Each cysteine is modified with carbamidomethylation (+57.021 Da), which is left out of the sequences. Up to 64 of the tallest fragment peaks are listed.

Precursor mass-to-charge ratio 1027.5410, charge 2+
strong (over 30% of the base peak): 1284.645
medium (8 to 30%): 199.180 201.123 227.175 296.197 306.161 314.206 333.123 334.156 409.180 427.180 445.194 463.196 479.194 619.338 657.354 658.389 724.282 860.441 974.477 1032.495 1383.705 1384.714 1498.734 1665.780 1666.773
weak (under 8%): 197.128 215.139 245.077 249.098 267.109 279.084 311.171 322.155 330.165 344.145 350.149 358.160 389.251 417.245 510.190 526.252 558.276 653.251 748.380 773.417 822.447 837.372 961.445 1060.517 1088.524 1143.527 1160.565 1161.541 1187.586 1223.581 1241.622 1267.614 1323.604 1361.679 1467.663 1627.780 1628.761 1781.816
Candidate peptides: {"LISLEDVPVNPEETETIR": "99%"}
PTMs: none | Molecular formula: C89H148N22O33 | Monoisotopic mass: 2053.0579 Da | Precursor error: +4.6 ppm | Explained intensity: 45% | Cleavages seen: 12 of 17 | Protein match: PH domain-containing protein (LMXM_25_2410, E9AXX5) | Protein's organism: Leishmania mexicana | Precursor neutral mass: 2053.067 Da | Residues the ladder does not order: P11-E12, T14-E15, T16-R18
Annotation:
* 389.25 = y3
* 619.34 = y5
* 748.38 = y6
* 974.48 = y8
* 1088.52 = y9
* 1187.59 = y10
* 1284.65 = y11
* 1383.71 = y12
* 1498.73 = y13
* 1627.78 = y14
* 227.18 = b2
* 314.21 = b3
* 1267.61 = y11-NH3
* 296.20 = b3-H2O
* 199.18 = a2
* 311.17 = int. PVN
* 330.17 = int. SLE
* 344.15 = int. EDV
* 358.16 = int. LED
* 445.19 = int. SLED
* 1384.71 = y12 isotope

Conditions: Sample from Leishmania mexicana MHOM/GT/2001/U1103. Experimental condition: strain: MHOM/GT/2001/U1103 Cas9 T7; material: flagellar skeletons (axonemes) of promastigotes; genotype: parental (Cas9 T7); extract: detergent- and salt-insoluble flagellar skeleton fraction. For digestion, trypsin was used. Acquisition: HCD on Q Exactive.